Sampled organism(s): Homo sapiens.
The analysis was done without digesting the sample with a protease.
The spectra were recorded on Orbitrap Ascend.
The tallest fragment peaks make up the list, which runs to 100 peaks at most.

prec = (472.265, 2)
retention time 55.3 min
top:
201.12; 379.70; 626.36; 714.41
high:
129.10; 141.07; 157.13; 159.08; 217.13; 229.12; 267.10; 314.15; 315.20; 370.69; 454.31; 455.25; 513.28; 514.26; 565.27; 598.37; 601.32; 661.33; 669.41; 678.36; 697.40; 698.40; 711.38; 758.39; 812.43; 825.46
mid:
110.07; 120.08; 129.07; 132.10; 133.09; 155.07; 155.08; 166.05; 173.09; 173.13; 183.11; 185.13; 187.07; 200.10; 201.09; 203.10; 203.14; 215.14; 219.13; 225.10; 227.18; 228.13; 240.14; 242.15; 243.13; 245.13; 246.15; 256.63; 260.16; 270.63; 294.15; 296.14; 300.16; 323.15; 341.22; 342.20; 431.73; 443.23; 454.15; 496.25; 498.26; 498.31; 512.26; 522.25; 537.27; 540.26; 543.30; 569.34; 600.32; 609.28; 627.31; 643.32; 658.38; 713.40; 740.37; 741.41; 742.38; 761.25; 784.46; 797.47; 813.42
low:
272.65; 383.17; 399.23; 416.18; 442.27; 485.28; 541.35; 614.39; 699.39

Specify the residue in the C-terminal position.
Leucine or isoleucine (L/I).

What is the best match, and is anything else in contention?
DLLRAGADL (99%)

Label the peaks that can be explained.
ion	m/z
y1	132.10
b2	229.12
b3	342.20
b4	498.31
b5	569.34
b6	626.36
b7	697.40
b8	812.43
y3-H2O	300.16
y7-NH3	698.40
a2	201.12
a5	541.35
a6	598.37
a7	669.41

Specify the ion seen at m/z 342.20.
The annotation at m/z 342.20 is b3, which stands for the first 3 residues (DLL), charge 1+.

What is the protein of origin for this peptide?
Nuclear factor NF-kappa-B p105 subunit (NFKB1, P19838), residues 600 to 608.

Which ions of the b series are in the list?
b2, b3, b4, b5, b6, b7 and b8.